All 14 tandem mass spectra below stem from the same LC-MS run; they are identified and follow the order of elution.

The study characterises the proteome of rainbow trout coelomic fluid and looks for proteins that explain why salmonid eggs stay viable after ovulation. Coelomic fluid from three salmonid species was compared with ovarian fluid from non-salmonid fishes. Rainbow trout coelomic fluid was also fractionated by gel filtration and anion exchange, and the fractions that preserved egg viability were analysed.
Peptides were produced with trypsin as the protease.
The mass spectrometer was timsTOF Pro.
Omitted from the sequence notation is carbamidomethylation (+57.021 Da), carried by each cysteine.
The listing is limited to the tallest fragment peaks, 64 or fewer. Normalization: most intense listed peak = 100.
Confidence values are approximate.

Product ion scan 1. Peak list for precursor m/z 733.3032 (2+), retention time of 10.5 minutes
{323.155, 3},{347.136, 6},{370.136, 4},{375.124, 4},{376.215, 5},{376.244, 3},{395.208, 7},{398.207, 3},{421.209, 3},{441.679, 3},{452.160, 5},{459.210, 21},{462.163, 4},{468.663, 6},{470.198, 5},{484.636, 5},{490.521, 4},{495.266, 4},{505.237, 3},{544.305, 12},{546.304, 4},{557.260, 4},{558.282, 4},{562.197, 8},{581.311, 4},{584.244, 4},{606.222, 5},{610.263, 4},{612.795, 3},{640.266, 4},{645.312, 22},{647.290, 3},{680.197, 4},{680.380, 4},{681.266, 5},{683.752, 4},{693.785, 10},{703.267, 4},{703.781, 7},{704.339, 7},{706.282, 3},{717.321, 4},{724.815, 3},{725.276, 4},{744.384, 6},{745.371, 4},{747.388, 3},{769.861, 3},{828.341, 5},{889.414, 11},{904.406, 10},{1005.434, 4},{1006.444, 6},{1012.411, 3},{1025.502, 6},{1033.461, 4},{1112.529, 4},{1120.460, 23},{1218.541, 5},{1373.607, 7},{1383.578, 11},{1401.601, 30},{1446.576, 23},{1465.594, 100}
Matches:
#1 SCVDDGQCPATQK, 90%
Calculated mass: 1464.5973 Da
Assigned peaks:
b3: 347.136
y3: 376.215
b4: 462.163
y5: 544.305
y12-NH3++: 681.266
y6: 704.339
y8: 889.414
y11: 1218.541
precursor: 1465.594

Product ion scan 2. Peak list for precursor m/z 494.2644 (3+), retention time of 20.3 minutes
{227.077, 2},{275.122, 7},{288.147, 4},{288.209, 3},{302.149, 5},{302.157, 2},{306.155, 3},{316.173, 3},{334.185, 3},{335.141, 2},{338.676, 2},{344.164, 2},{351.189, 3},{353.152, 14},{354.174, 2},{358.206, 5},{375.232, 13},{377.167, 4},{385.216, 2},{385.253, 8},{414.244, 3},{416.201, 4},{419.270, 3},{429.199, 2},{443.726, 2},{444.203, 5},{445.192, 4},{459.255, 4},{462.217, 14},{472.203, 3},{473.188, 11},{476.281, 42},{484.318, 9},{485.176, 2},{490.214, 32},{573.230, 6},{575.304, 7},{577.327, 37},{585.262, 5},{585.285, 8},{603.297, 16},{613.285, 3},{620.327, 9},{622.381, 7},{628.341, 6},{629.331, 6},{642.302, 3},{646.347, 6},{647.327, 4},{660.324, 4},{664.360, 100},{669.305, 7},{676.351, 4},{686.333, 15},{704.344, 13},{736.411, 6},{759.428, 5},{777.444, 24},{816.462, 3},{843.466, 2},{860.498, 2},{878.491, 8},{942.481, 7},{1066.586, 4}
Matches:
#1 TNHHLTISTTSIR, 99%
Calculated mass: 1479.7794 Da
Assigned peaks:
internal HH: 275.122
b3-H2O: 335.141
b6-NH3++: 344.164
b3: 353.152
y3-NH3: 358.206
y3: 375.232
internal STTS: 377.167
b8-H2O++: 443.726
y4-NH3: 459.255
a4: 462.217
b4-H2O: 472.203
b4-NH3: 473.188
y4: 476.281
b4: 490.214
a5: 575.304
y5: 577.327
b5-H2O: 585.285
b5: 603.297
y6-H2O: 646.347
y6-NH3: 647.327
y6: 664.360
a6: 676.351
b6-H2O: 686.333
b6: 704.344
y7-H2O: 759.428
y7: 777.444
y8: 878.491

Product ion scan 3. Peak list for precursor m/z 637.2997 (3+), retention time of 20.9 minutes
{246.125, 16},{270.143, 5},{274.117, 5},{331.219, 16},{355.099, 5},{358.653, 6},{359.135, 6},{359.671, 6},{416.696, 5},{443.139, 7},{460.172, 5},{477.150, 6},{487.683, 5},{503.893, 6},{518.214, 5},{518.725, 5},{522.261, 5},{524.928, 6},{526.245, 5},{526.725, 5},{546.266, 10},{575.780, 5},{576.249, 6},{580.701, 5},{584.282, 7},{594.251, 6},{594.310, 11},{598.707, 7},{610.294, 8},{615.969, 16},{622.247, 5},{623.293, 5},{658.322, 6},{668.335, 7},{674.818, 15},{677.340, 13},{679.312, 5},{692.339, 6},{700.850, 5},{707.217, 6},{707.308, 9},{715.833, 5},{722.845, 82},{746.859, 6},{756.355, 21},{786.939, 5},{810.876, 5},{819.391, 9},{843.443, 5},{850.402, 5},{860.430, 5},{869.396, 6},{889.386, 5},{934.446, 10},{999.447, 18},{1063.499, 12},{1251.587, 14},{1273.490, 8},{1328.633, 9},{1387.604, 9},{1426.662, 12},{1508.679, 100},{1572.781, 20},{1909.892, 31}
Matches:
#1 CLKPCTVTVEEM[+15.9949]DRR, 90%
Calculated mass: 1908.8856 Da
Assigned peaks:
a2: 246.125
b2: 274.117
y2: 331.219
internal PCT: 359.135
y8++: 526.245
y13+++: 546.266
y9++: 575.780
y4-NH3: 576.249
precursor-CH4SO+++: 615.969
y5-CH4SO: 658.322
y10: 1251.587
y12: 1508.679
y13-CH4SO: 1572.781
precursor: 1909.892

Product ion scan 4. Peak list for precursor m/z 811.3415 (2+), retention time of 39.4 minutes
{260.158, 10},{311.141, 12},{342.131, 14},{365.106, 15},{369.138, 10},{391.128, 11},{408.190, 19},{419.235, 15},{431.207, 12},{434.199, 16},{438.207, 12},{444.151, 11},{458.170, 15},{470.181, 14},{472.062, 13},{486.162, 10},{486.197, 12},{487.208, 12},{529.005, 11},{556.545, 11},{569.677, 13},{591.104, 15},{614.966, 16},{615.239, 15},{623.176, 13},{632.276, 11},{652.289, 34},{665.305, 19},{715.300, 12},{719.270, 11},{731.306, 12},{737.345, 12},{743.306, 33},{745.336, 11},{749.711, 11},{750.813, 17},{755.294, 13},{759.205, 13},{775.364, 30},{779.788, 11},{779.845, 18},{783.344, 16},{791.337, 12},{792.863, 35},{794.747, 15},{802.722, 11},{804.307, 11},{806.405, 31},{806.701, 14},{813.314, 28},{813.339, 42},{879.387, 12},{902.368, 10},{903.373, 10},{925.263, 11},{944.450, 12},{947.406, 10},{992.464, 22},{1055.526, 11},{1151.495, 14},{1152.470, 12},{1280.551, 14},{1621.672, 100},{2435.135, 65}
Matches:
#1 DPEGACIDINECTK, 90%
Calculated mass: 1620.6760 Da
Assigned peaks:
b3: 342.131
y3: 408.190
b5: 470.181
y11-NH3++: 632.276
b7: 743.306
y7: 879.387
y8: 992.464
y11: 1280.551
precursor: 1621.672

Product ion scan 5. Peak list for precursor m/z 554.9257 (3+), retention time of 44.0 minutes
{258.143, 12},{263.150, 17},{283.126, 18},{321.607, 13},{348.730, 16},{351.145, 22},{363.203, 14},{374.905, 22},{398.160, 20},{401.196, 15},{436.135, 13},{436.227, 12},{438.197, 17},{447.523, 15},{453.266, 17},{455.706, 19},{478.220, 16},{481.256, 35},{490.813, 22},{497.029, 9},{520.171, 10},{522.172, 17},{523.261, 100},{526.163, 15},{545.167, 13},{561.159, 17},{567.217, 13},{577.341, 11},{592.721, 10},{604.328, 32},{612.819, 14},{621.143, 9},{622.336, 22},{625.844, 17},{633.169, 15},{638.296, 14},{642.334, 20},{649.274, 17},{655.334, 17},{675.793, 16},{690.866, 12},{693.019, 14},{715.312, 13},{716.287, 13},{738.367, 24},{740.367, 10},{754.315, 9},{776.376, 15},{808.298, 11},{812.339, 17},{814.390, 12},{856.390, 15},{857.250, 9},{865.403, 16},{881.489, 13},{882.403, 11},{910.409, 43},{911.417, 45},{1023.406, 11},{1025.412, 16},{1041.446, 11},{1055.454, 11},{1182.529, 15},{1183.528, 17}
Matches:
#1 VLMHQEDGMVSGFGR, 90%
Calculated mass: 1661.7654 Da
Assigned peaks:
y4: 436.227
a4: 453.266
b8++: 455.706
b4: 481.256
y5: 523.261
y6-H2O: 604.328
y6: 622.336
b6: 738.367
b8: 910.409
b8 isotope: 911.417
b9: 1041.446
y11: 1182.529
y11 isotope: 1183.528

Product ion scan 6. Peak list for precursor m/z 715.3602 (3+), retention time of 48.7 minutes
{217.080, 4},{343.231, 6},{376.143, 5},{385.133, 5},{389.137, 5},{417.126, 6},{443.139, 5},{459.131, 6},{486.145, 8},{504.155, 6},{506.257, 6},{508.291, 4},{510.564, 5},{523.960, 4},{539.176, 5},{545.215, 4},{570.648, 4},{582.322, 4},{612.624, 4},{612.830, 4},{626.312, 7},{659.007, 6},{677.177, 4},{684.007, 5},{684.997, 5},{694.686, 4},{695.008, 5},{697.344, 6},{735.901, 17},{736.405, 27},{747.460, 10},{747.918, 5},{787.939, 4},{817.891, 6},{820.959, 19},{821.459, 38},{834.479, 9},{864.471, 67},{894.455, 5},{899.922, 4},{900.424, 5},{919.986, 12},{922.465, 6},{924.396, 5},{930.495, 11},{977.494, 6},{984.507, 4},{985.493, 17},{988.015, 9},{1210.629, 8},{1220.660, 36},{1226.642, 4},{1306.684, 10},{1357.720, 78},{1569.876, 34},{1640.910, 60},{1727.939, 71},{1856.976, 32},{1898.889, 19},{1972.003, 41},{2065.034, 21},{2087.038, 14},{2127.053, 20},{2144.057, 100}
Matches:
#1 GDDESAVLHGLRPGTEYTVK, 99%
Calculated mass: 2143.0546 Da
Assigned peaks:
internal ES: 217.080
b4: 417.126
b5-H2O: 486.145
b5: 504.155
y10++: 582.322
y13++: 735.901
y13++ isotope: 736.405
b16++: 817.891
y15++: 820.959
y15++ isotope: 821.459
y16++: 864.471
y8: 894.455
y17-H2O++: 919.986
b9: 924.396
y18-H2O++: 977.494
y11: 1220.660
y12: 1357.720
y14: 1569.876
y15: 1640.910
y16: 1727.939
y17: 1856.976
b18: 1898.889
y18: 1972.003
y19: 2087.038
precursor: 2144.057

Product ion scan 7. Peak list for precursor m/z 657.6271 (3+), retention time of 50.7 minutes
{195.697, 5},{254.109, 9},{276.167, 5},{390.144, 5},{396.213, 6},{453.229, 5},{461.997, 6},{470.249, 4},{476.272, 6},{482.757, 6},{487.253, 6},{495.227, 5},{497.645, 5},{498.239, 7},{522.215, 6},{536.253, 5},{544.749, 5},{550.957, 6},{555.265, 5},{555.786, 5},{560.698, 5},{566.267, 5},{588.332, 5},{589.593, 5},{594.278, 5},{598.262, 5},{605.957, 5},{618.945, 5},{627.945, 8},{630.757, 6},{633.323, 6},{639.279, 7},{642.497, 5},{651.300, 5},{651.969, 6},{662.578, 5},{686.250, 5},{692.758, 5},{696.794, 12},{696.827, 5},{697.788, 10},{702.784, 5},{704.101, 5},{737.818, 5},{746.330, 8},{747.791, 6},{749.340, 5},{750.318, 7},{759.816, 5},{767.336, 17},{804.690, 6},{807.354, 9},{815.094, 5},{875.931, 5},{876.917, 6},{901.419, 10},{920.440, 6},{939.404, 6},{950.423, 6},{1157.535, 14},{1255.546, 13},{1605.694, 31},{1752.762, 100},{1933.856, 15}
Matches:
#1 AFFNVHGQMSCDTESLK, 99%
Calculated mass: 1969.8662 Da
Assigned peaks:
y4: 476.272
y12++: 696.794
b12++: 697.788
y13-NH3++: 737.818
y13++: 746.330
b8: 901.419
y8: 939.404
y16++: 950.423
y11: 1255.546
y14: 1605.694
y15: 1752.762

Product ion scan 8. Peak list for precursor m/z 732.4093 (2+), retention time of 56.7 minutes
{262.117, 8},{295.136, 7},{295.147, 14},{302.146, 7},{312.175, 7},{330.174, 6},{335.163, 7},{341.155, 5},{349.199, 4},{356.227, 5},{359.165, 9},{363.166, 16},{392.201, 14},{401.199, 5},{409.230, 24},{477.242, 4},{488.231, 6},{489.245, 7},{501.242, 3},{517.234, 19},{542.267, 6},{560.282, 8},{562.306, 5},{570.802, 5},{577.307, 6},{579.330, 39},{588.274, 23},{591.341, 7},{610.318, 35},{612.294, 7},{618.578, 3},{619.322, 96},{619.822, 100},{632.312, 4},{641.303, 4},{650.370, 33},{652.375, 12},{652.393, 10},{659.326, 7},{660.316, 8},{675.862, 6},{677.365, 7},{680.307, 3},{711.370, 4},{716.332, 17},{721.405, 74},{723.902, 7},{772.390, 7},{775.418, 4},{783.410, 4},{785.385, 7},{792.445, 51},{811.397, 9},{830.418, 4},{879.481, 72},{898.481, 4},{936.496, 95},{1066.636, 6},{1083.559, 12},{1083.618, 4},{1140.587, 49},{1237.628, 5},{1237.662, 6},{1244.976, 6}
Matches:
#1 LLPGFGSAAAGLPHR, 99%
Calculated mass: 1462.8045 Da
Assigned peaks:
internal GFG: 262.117
y2-NH3: 295.147
internal PGF: 302.146
y2: 312.175
internal FGSA: 363.166
y3-NH3: 392.201
y3: 409.230
internal PGFGSA: 517.234
y5-NH3: 562.306
y12++: 570.802
y5: 579.330
y13-H2O++: 610.318
y13++: 619.322
y13++ isotope: 619.822
y6: 650.370
y14++: 675.862
y7: 721.405
precursor-NH3++: 723.902
y8-NH3: 775.418
y8: 792.445
y9: 879.481
y10: 936.496
y11: 1083.559
y12: 1140.587
y13: 1237.628

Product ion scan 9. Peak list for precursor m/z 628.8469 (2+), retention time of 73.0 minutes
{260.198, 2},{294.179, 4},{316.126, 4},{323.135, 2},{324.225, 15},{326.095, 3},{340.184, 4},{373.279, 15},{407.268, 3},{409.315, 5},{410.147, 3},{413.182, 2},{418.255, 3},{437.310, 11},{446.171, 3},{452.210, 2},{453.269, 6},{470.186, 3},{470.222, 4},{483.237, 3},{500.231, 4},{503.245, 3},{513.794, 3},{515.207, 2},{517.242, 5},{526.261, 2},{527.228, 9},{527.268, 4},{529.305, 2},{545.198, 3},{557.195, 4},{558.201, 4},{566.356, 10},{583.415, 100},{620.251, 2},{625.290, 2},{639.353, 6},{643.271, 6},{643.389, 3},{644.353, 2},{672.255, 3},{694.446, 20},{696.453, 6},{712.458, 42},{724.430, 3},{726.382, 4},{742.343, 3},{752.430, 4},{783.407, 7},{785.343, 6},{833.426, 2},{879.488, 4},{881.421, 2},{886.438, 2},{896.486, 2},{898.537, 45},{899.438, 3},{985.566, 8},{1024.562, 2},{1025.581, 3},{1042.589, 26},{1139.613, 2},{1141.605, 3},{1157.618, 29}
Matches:
#1 VDGSWEPLLLK, 99%
Calculated mass: 1255.6812 Da
Assigned peaks:
y2: 260.198
internal WE: 316.126
internal PLL: 324.225
internal EPL: 340.184
y3: 373.279
internal WEP: 413.182
internal PLLL: 437.310
internal EPLL: 453.269
internal WEPL: 526.261
b5-H2O: 527.228
y5: 583.415
y6-H2O: 694.446
y6: 712.458
y7: 898.537
y8: 985.566
y9: 1042.589
y10-H2O: 1139.613
y10: 1157.618

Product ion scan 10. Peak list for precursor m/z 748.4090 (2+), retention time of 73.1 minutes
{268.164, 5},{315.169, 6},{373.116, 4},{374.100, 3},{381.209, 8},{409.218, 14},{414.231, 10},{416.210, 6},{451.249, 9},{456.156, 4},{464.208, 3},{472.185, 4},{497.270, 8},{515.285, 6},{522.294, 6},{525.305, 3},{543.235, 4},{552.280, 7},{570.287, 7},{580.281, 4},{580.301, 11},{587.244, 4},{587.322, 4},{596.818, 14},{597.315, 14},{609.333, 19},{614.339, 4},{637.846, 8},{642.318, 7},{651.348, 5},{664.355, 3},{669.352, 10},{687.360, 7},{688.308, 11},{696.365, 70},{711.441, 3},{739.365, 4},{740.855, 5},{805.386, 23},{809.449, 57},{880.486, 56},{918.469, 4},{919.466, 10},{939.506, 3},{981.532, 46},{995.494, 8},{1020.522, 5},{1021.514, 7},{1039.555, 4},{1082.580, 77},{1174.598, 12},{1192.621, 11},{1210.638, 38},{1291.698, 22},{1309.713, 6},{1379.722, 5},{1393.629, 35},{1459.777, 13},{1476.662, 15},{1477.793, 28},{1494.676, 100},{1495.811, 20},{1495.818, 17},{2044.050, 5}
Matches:
#1 VSVQTTALSSIFSR, 99%
Calculated mass: 1494.8042 Da
Assigned peaks:
b3-H2O: 268.164
y3: 409.218
b4: 414.231
internal SVQT: 416.210
b5-H2O: 497.270
b5: 515.285
y11-H2O++: 596.818
y11-NH3++: 597.315
y5: 609.333
b7-H2O: 669.352
b7: 687.360
y6: 696.365
y7: 809.449
y8: 880.486
y9: 981.532
y10: 1082.580
y11-H2O: 1192.621
y11: 1210.638
y12-H2O: 1291.698
y12: 1309.713
y13-NH3: 1379.722
precursor: 1495.811
Probable second peptide in the scan: TPDCTLYNFFSK, charge 2, m/z 746.84; its peaks: y3 381.209, y5 642.318, y6 805.386, y7 918.469

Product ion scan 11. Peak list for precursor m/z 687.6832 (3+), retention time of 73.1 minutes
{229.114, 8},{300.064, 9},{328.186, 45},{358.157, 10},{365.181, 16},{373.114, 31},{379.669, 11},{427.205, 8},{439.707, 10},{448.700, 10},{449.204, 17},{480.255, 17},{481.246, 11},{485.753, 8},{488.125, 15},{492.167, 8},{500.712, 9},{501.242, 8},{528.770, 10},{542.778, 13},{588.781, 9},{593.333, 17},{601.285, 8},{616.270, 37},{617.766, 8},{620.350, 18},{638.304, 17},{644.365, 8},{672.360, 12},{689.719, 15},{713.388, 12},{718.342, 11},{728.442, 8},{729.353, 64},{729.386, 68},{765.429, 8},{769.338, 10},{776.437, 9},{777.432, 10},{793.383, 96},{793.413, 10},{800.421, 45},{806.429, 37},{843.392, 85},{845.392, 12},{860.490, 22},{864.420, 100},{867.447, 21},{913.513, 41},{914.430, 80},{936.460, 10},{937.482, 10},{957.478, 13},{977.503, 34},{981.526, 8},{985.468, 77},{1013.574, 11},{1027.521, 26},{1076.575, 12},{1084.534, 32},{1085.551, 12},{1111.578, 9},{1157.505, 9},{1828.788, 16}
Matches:
#1 DRGATDINAAVLAGVDM[+15.9949]ISR, 90%
Calculated mass: 2060.0321 Da
Assigned peaks:
b7++: 365.181
b9-NH3++: 449.204
y9-H2O++: 480.255
b5: 501.242
b11++: 542.778
b6: 616.270
y6-H2O: 718.342
b7: 729.353
y7-CH4SO: 729.386
y7: 793.383
y8-CH4SO: 800.421
b8: 843.392
y8: 864.420
y9-CH4SO: 913.513
b9: 914.430
a10: 957.478
y9: 977.503
b10: 985.468
y10: 1076.575
b11: 1084.534

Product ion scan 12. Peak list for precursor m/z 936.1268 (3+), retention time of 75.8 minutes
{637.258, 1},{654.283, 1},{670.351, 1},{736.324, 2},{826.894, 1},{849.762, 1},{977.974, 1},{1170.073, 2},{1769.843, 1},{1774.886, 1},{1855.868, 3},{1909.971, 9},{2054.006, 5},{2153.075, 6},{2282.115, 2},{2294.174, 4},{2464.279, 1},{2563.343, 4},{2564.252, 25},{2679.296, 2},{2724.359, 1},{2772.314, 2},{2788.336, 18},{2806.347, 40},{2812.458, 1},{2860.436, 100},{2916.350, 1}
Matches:
#1 QNPQGEVVVSNGYFVHYFAPSDVPR, 90%
Calculated mass: 2805.3511 Da
Assigned peaks:
b6-NH3: 637.258
b6: 654.283
y6: 670.351
b7-NH3: 736.324
y17++: 977.974
y21++: 1170.073
y16: 1855.868
y18: 2054.006
y19: 2153.075
y20: 2282.115
y23: 2564.252
precursor: 2806.347

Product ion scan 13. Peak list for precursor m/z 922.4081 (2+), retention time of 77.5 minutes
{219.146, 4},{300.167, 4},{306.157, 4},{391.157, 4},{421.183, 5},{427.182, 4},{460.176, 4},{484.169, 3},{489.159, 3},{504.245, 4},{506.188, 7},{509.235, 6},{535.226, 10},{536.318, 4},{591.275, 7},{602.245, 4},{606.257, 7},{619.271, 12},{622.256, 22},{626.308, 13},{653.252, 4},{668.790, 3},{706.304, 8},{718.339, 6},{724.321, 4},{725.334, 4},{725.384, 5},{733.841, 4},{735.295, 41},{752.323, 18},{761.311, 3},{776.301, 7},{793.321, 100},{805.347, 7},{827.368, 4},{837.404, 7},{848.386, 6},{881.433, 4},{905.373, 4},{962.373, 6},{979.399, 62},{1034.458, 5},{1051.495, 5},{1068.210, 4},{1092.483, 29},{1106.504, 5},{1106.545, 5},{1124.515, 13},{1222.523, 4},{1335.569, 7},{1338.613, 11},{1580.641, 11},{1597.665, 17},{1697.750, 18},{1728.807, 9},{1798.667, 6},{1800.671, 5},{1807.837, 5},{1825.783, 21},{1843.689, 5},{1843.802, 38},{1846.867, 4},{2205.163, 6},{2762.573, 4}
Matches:
#1 FVFDNELWGNSNDMR, 99%
Calculated mass: 1842.7995 Da
Assigned peaks:
a2: 219.146
internal LW: 300.167
y2: 306.157
y3: 421.183
internal FDNE: 506.188
b4: 509.235
y4: 535.226
b5-NH3: 606.257
y5: 622.256
a6: 724.321
b6-NH3: 735.295
b6: 752.323
y7-NH3: 776.301
y7: 793.321
b7-NH3: 848.386
y8-NH3: 962.373
y8: 979.399
b8-NH3: 1034.458
y9: 1092.483
y11: 1335.569
y13-NH3: 1580.641
y13: 1597.665
precursor: 1843.802

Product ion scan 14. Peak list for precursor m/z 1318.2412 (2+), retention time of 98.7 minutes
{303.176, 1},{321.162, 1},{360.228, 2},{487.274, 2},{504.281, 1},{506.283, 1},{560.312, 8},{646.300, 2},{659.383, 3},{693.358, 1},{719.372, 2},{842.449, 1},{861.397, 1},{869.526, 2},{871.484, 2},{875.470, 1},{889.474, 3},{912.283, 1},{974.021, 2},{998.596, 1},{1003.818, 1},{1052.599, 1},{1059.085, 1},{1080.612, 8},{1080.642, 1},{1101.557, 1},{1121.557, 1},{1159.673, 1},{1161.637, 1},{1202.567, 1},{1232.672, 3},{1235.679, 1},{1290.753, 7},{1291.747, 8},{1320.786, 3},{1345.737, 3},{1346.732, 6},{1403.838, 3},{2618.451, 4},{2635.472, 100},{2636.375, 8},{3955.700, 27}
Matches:
#1 TAFAIQSGLETIIPIPNPLVSIGQR, 90%
Calculated mass: 2634.4745 Da
Assigned peaks:
y2: 303.176
b5: 504.281
y5: 560.312
y6: 659.383
b7: 719.372
y8: 869.526
b9: 889.474
y10: 1080.612
b11-H2O: 1101.557
y12: 1290.753
y12 isotope: 1291.747
b13: 1345.737
y13: 1403.838
precursor: 2635.472